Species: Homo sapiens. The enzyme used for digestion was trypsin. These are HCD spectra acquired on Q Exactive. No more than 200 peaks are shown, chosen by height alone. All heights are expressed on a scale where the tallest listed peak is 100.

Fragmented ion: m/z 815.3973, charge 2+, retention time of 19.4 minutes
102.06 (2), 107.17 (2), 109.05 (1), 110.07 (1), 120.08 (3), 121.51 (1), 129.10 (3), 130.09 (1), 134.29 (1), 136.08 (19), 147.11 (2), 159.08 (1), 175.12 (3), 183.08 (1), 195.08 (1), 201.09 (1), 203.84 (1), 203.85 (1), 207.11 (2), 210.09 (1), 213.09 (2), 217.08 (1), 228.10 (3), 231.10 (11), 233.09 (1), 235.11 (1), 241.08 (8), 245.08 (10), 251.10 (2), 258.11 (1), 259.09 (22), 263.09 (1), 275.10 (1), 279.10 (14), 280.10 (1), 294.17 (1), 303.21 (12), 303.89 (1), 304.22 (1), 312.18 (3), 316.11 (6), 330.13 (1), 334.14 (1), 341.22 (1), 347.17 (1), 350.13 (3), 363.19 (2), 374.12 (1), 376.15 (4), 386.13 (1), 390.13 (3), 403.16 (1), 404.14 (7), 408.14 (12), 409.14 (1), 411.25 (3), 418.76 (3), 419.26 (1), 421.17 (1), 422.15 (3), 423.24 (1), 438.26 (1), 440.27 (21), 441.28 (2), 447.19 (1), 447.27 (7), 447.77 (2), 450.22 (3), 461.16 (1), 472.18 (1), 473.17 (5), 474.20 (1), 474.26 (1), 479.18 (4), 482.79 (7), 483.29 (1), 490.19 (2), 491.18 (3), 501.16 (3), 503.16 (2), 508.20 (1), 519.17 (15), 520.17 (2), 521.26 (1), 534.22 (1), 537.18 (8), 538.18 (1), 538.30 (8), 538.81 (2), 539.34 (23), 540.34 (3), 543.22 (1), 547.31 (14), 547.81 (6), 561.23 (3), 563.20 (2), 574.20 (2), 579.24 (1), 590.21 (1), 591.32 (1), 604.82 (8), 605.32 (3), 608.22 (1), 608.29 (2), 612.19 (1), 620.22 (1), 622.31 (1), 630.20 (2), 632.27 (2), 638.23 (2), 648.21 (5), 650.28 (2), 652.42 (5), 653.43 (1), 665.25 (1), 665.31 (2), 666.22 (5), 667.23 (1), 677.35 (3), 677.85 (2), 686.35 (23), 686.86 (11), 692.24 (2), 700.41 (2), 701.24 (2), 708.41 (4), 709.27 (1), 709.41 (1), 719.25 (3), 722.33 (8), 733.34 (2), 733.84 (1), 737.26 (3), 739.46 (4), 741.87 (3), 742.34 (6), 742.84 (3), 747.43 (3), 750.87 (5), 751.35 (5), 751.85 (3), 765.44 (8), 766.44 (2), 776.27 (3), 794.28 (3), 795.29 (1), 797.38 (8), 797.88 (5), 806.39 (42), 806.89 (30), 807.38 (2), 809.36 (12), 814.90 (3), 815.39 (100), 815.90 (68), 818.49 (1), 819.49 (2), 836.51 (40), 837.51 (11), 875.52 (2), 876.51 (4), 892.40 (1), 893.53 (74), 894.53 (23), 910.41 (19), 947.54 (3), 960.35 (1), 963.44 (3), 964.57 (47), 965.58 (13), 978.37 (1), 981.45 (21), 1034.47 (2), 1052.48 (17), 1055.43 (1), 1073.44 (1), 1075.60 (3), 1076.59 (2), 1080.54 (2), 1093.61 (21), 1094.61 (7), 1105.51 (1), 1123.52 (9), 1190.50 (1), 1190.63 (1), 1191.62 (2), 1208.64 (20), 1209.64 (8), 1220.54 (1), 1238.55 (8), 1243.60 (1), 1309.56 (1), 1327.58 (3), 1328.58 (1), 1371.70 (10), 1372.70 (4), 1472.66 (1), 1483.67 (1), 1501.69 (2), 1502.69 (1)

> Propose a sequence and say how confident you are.
Q(+0.98)EYDEAGPSIVHRK (0.99)

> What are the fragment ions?
- 815.39: prec 2+
- 893.53: y8
- 815.90: prec 2+ isotope
- 964.57: y9
- 806.39: prec-H2O 2+
- 836.51: y7
- 806.89: prec-H2O 2+ isotope
- 894.53: y8 isotope
- 539.34: y4
- 686.35: y12 2+
- 259.09: b2
- 440.27: y3
- 1093.61: y10
- 1208.64: y11
- 136.08: immonium Y
- 519.17: b4-H2O
- 279.10: internal-YD
- 547.31: y10 2+
- 965.58: y9 isotope
- 303.21: y2
- 408.14: internal-EYD
- 686.86: y12 2+ isotope
- 837.51: y7 isotope
- 231.10: a2
- 1371.70: y12
- 245.08: internal-DE
- 241.08: b2-H2O
- 1209.64: y11 isotope
- 604.82: y11 2+
- 538.30: y10-H2O 2+
- 537.18: b4
- 1094.61: y10 isotope
- 447.27: y8 2+
- 482.79: y9 2+
- 404.14: b3-H2O
- 742.34: b13 2+
- 316.11: internal-DEA
- 547.81: y10 2+ isotope
- 666.22: b5
- 652.42: y5
- 750.87: y13 2+
- 648.21: b5-H2O
- 1372.70: y12 isotope
- 876.51: y8-NH3
- 479.18: internal-YDEA
- 739.46: y6
- 677.35: y12-H2O 2+
- 719.25: b6-H2O
- 737.26: b6
- 1327.58: b12
- 794.28: b7
- 390.13: internal-EYD-H2O
- 742.84: b13 2+ isotope
- 129.10: y1-H2O
- 418.76: y7 2+
- 540.34: y4 isotope
- 1075.60: y10-H2O
- 605.32: y11 2+ isotope
- 776.27: b7-H2O
- 422.15: b3
- 947.54: y9-NH3
- 741.87: y13-H2O 2+
- 875.52: y8-H2O
- 441.28: y3 isotope
- 147.11: y1
- 538.81: y10-H2O 2+ isotope
- 251.10: internal-YD-CO
- 677.85: y12-H2O 2+ isotope
- 819.49: y7-NH3
- 102.06: a1
- 447.77: y8 2+ isotope
- 520.17: b4-H2O isotope
- 638.23: a5
- 733.34: b13-H2O 2+
- 1191.62: y11-NH3
- 960.35: b9-H2O
- 423.24: y3-NH3
- 258.11: internal-EAG
- 483.29: y9 2+ isotope
- 294.17: internal-HR
- 201.09: internal-EA
- 1190.63: y11-H2O
- 1073.44: b10-H2O
- 538.18: b4 isotope
- 1328.58: b12 isotope
- 818.49: y7-H2O
- 733.84: b13-H2O 2+ isotope
- 110.07: immonium H
- 409.14: internal-EYD isotope
- 709.27: a6
- 304.22: y2 isotope
- 183.08: internal-EA-H2O
- 130.09: y1-NH3
- 1483.67: b13
- 1309.56: b12-H2O
- 217.08: internal-DE-CO
- 795.29: b7 isotope
- 438.26: y8-H2O 2+
- 653.43: y5 isotope
- 280.10: internal-YD isotope
- 419.26: y7 2+ isotope
- 978.37: b9
- 667.23: b5 isotope

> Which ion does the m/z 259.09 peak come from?
Ion: b2. m/z: 259.09. Corresponds to the first 2 residues (QE), charge 1+.

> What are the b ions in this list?
b2, b3, b4, b5, b6, b7, b9, b12 and b13.

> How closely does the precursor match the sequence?
The calculated m/z comes out at 815.3970, for an error of +0.4 ppm.